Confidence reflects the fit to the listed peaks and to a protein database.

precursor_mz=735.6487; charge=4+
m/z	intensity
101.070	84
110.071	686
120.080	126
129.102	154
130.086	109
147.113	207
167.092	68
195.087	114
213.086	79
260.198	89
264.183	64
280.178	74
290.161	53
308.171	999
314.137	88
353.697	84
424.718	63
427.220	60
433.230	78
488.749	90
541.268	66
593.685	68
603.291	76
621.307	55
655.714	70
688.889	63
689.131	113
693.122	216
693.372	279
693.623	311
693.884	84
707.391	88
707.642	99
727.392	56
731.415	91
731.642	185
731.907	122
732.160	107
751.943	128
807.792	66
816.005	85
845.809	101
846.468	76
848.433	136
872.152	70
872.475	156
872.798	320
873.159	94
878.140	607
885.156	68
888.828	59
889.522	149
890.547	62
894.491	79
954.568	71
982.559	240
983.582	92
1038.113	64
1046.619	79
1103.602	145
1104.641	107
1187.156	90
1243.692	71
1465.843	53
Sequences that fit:
1. LGHPDTLNQGEFKELVRKDLQNFLK (confidence 90%)
Molecular formula: C132H211N37O39
Monoisotopic mass: 2938.5665 Da
Share of listed intensity explained: 63%
Cleavages seen: 10 of 24
Protein's organism: Homo sapiens
Measured neutral mass: 2938.566 Da
Identified fragments:
101.070	84	imm. Q
110.071	686	imm. H
120.080	126	imm. F
129.102	154	y1-H2O
130.086	109	y1-NH3
147.113	207	y1
167.092	68	internal GH-CO
195.087	114	internal GH
213.086	79	internal PD
260.198	89	y2
264.183	64	n/a
280.178	74	a3
290.161	53	b3-H2O
308.171	999	b3
314.137	88	internal PDT
353.697	84	n/a
424.718	63	b8++
427.220	60	internal PDTL
433.230	78	n/a
488.749	90	b9++
541.268	66	n/a
593.685	68	n/a
603.291	76	b6-H2O
621.307	55	b6
655.714	70	n/a
688.889	63	n/a
689.131	113	n/a
693.122	216	y23++++
693.372	279	y23++++ 13C
693.623	311	y23++++ 13C2
693.884	84	n/a
707.391	88	n/a
707.642	99	n/a
727.392	56	n/a
731.415	91	n/a
731.642	185	n/a
731.907	122	n/a
732.160	107	n/a
751.943	128	y12++
807.792	66	n/a
816.005	85	n/a
845.809	101	n/a
846.468	76	n/a
848.433	136	b8
872.152	70	n/a
872.475	156	n/a
872.798	320	n/a
873.159	94	n/a
878.140	607	y22+++
885.156	68	n/a
888.828	59	n/a
889.522	149	y14++
890.547	62	n/a
894.491	79	n/a
954.568	71	n/a
982.559	240	y16++
983.582	92	n/a
1038.113	64	n/a
1046.619	79	n/a
1103.602	145	y18++
1104.641	107	n/a
1187.156	90	n/a
1243.692	71	y10-NH3
1465.843	53	n/a

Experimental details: The sample was obtained from Homo sapiens. Digestion protease: trypsin. Fragment ions were generated by HCD.